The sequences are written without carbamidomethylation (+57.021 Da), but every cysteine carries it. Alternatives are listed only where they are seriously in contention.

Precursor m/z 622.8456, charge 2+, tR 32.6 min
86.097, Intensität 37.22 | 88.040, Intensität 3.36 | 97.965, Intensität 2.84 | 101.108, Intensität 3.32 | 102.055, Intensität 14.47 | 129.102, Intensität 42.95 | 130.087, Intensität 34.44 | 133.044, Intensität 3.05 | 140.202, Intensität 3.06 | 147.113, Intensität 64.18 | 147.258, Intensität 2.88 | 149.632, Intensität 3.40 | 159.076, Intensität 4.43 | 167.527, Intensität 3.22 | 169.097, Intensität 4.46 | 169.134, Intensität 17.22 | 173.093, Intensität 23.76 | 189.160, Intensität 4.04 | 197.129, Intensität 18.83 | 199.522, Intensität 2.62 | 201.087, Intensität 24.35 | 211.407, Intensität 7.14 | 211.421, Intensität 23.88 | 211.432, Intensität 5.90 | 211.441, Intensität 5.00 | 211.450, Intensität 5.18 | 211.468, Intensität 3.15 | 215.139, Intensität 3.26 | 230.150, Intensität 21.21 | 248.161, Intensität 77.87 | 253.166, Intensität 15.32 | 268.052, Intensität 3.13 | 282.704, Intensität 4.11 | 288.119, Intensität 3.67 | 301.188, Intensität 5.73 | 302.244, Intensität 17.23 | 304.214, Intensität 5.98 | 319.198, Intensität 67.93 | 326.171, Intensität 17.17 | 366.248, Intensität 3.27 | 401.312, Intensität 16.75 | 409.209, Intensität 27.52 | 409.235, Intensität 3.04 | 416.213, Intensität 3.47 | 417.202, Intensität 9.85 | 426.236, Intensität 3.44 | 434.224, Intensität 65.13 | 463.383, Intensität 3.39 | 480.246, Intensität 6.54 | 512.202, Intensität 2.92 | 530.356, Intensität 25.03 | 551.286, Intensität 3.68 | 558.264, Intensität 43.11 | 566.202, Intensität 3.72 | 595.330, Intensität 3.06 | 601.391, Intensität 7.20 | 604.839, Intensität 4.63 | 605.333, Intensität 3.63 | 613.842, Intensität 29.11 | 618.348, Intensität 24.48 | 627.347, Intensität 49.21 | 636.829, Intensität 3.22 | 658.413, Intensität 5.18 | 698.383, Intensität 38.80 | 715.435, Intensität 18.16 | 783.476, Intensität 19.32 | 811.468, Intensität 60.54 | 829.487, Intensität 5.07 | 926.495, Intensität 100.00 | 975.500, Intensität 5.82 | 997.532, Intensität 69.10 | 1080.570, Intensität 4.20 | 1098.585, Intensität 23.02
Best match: LRIEDALN(deam)ATK (0.50); alternatively LRLEDAIN(deam)ATK (0.50)
Neutral mass: 1243.677 Da
What each peak is (best match): L/I immonium (86.097) | D immonium (88.040) | K immonium (101.108) | E immonium (102.055) | y1-H2O (129.102) | y1-NH3 (130.087) | y1 (147.113) | int AT (173.093) | y2-H2O (230.150) | y2 (248.161) | b2-NH3 (253.166) | int N(deam)AT (288.119) | y3-H2O (301.188) | y3 (319.198) | b3-NH3 (366.248) | y4-H2O (416.213) | y4-NH3 (417.202) | y4 (434.224) | parent-H2O++ (613.842) | y6 (618.348) | b5 (627.347) | b6 (698.383) | a7 (783.476) | b7 (811.468) | b8 (926.495) | y9 (975.500) | b9 (997.532) | b10-H2O (1080.570) | b10 (1098.585)

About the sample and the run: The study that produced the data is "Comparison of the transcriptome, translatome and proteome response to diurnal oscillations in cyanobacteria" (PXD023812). The material is from Synechocystis sp. PCC 6803 substr. GT-I. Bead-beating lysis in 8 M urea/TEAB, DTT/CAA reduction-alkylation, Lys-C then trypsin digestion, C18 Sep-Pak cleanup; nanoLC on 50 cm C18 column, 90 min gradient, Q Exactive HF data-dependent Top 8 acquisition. The sample: strain: PCC 6803 substrain GT-I; material: cells; medium: BG-11; setting: turbidostat photobioreactor, artificial day-night light regime, 7% CO2. Enzyme used for proteolysis: trypsin. Acquired on Q Exactive HF with HCD.